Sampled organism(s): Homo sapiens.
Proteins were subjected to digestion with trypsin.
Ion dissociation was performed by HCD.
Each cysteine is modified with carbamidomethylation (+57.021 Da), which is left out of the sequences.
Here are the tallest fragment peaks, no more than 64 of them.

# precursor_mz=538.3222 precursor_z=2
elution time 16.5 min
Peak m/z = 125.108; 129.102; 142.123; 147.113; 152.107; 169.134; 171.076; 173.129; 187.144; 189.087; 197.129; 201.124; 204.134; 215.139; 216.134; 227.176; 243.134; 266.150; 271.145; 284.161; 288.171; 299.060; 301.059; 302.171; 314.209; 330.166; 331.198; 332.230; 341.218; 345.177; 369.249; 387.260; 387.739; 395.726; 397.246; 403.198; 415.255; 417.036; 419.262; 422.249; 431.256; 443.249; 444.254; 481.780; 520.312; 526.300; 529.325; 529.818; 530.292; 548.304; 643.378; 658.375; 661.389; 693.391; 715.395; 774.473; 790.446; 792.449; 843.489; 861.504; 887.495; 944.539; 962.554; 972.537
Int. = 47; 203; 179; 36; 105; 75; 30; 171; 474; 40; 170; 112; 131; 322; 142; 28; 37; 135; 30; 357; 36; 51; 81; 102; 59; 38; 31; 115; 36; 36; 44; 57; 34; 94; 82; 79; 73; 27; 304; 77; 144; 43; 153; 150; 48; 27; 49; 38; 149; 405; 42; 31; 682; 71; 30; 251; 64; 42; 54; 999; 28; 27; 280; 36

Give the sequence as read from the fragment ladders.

A neutral mass of 1074.630 Da follows from the precursor at m/z 538.3222 with charge 2+.

y ions in order from the C-terminus, measured from water plus a proton (19.018):
y1 147.113: +128.095 = K
y2 204.134: +57.021 = G
y3 332.230: +128.096 = K
y4 419.262: +87.032 = S
y5 548.304: +129.042 = E
y6 661.389: +113.085 = L/I
y7 774.473: +113.084 = L/I
y8 861.504: +87.031 = S
y9 962.554: +101.050 = T
Step from the final y ion to the whole peptide (MH+): 113.08 = L/I

The b series goes from the N-terminus, and its starting value is a proton (1.007):
b2 215.139: +214.132 = possibly L/I + T
b3 302.171: +87.032 = S
b4 415.255: +113.084 = L/I

The matched sequence, LTSLLESKGK, has a theoretical mass of 1074.628 Da. These steps cannot tell L from I.

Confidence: high, 99%
Peaks accounted for: y1-18 = 129.102; y1 = 147.113; internal TS-18 = 171.076; internal SL-28 = 173.129; a2 = 187.144; internal TS = 189.087; b2-18 = 197.129; internal SL = 201.124; y2 = 204.134; b2 = 215.139; internal SK = 216.134; internal LL = 227.176; internal LE = 243.134; b3-18 = 284.161; b3 = 302.171; internal SLL = 314.209; internal LES = 330.166; y6^2 = 331.198; y3 = 332.230; internal ESK = 345.177; a4 = 387.260; y7^2 = 387.739; b4-18 = 397.246; b4 = 415.255; y4 = 419.262; y8-18^2 = 422.249; y8^2 = 431.256; internal SLLE = 443.249; y9^2 = 481.780; y5-18 = 530.292; y5 = 548.304; y6-18 = 643.378; y6 = 661.389; y7 = 774.473; y8-18 = 843.489; y8 = 861.504; y9-18 = 944.539; y9 = 962.554